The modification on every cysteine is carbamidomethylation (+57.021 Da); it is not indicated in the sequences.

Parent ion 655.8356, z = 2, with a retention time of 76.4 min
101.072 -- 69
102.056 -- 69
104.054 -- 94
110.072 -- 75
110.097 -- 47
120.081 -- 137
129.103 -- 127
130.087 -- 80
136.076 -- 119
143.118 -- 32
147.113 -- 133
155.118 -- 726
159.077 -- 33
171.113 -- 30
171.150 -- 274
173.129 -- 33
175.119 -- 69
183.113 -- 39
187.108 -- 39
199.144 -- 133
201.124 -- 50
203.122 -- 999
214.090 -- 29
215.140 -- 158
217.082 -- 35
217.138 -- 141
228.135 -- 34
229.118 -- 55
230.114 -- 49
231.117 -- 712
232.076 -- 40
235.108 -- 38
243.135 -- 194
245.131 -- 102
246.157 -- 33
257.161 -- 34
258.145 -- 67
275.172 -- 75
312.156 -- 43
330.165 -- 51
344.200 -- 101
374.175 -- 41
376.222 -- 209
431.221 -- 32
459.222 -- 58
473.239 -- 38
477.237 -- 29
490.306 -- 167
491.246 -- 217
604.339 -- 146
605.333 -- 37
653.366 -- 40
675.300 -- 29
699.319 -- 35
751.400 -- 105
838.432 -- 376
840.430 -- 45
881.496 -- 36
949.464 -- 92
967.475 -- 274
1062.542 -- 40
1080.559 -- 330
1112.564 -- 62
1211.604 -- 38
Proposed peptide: VMLESFIDTQK
Estimated confidence: 99%
Modifications: none
Molecular formula: C58H95N13O19S
Monoisotopic mass: 1309.6588 Da
Precursor error: -1.6 ppm
Intensity explained: 69%
Taxon: Homo sapiens
Neutral mass: 1309.657 Da
Peaks accounted for:
147.113,y1
275.172,y2
376.222,y3
491.246,y4
751.400,y6
838.432,y7
967.475,y8
1080.559,y9
1211.604,y10
231.117,b2
344.200,b3
129.103,y1-18
130.087,y1-17
257.161,y2-18
258.145,y2-17
473.239,y4-18
949.464,y8-18
1062.542,y9-18
203.122,a2
201.124,internal-ID-28
215.140,internal-LE-28
217.082,internal-ES
217.138,internal-ML-28
229.118,internal-ID
230.114,internal-TQ
235.108,internal-SF
243.135,internal-LE
245.131,internal-ML
312.156,internal-LES-18
330.165,internal-LES
374.175,internal-MLE
477.237,internal-LESF
101.072,immonium Q
102.056,immonium E
104.054,immonium M
120.081,immonium F

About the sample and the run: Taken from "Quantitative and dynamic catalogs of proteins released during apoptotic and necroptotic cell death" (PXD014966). This sample is of Homo sapiens origin. Experimental condition: time: 7 h; method: label-free. Proteins were proteolysed with trypsin. Ions fragmented via HCD.